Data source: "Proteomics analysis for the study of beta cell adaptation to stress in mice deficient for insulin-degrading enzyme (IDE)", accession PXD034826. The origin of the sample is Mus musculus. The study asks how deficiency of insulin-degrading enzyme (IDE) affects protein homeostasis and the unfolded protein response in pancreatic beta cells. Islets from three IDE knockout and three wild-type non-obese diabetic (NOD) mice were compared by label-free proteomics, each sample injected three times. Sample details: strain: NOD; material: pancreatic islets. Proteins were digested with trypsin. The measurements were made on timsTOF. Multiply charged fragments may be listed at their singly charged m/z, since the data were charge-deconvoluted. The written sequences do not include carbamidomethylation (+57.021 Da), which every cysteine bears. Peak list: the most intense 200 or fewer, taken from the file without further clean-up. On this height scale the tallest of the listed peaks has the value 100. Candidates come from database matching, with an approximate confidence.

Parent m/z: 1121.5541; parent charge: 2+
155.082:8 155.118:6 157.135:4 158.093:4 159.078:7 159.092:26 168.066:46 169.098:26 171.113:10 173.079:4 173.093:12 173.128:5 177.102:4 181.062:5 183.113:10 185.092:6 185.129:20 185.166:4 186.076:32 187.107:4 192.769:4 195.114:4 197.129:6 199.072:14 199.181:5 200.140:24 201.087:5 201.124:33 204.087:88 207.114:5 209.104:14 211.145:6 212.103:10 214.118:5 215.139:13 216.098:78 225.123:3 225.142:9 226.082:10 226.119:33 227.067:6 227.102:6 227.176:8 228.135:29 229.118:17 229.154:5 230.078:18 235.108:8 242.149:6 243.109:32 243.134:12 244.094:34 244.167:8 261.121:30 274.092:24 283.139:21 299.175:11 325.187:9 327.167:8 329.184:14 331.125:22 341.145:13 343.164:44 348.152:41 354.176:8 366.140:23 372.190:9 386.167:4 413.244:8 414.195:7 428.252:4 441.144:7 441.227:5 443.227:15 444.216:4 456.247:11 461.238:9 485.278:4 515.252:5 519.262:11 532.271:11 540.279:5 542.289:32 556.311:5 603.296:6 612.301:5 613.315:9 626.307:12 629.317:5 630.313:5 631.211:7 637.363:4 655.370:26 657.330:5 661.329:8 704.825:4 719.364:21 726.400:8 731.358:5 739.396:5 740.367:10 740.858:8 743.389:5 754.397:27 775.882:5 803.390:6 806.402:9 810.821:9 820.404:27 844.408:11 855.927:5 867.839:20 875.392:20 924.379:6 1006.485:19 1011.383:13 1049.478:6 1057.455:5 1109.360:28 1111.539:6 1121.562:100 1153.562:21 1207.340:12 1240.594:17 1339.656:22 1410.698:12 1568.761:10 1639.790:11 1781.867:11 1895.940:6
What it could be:
  KNFESLSEAFSVASAAAALSQN, probability 99%
Modified residues: none; Theoretical neutral mass: 2241.0913 Da; Bonds covered: 14 of 21; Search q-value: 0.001; Taxon: Mus musculus; Neutral mass: 2241.094 Da; Cleavage: one end was not made by the enzyme; Order not shown by the fragments: K1-E4, S5-L6, E8-A9, S14-A15, Q21-N22
Peak annotations: 1121.562 is precursor(2+) | 348.152 is y3 | 244.094 is y2-NH3 | 226.119 is b2-NH3 | 243.109 is y2-H2O | 261.121 is y2 | 820.404 is b16(2+) | 331.125 is y3-NH3 | 1339.656 is b12 | 1153.562 is b10 | 719.364 is b6 | 1006.485 is b9 | 1240.594 is b11 | 443.227 is y4-H2O | 329.184 is internal LSQ | 1410.698 is b13 | 519.262 is b4 | 1639.790 is b16 | 1781.867 is b18 | 532.271 is y5 | 740.367 is b14-H2O(2+) | 1568.761 is b15 | 806.402 is b7 | 461.238 is y4 | 740.858 is b14-NH3(2+) | 661.329 is b12-H2O(2+) | 775.882 is b15-H2O(2+) | 515.252 is y5-NH3 | 855.927 is b17(2+) | 214.118 is internal AAA | 657.330 is y7-NH3 | 444.216 is y4-NH3